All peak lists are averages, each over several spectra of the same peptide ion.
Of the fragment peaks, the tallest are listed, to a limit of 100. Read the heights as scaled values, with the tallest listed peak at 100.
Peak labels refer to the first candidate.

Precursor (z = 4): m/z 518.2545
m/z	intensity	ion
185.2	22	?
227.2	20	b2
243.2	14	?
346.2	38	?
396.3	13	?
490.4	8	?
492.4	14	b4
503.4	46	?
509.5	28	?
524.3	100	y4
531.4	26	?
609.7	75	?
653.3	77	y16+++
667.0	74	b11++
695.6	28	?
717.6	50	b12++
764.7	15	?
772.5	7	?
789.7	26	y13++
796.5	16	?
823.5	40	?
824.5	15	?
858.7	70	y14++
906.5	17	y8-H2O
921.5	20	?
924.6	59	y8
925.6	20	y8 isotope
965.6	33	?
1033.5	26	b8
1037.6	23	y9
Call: ILQHEC(cam)DHLEGTLYVDK 0.99
Modified residues: carbamidomethylation on C6; Elemental formula: C90H140N24O30S; Monoisotopic mass: 2068.9888 Da; Share of listed intensity explained: 57%; Cleavages seen: 9 of 16

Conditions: organism=Zea mays. Fragment ions were generated by HCD. Expect fragment mass errors of up to 0.5 m/z.